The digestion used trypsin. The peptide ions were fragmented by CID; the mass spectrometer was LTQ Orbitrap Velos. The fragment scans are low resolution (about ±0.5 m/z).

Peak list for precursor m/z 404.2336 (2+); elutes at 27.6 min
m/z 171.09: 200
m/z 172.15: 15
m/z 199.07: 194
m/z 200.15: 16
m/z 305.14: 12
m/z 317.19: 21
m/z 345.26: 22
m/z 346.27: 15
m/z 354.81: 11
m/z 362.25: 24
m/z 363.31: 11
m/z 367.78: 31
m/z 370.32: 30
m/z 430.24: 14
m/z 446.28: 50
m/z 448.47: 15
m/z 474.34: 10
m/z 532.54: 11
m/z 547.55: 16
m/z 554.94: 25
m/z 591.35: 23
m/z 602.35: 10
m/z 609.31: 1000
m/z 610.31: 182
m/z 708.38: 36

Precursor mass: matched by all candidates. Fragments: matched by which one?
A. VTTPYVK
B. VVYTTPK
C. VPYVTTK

(B)
b and y ions with a match: 2 for A, 8 for B and 3 for C.

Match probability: 99%
Peak identities: 609.31 -> y5, 171.09 -> a2, 199.07 -> b2, 610.31 -> y5 isotope, 446.28 -> y4, 708.38 -> y6, 362.25 -> b3, 591.35 -> y5-18, 345.26 -> y3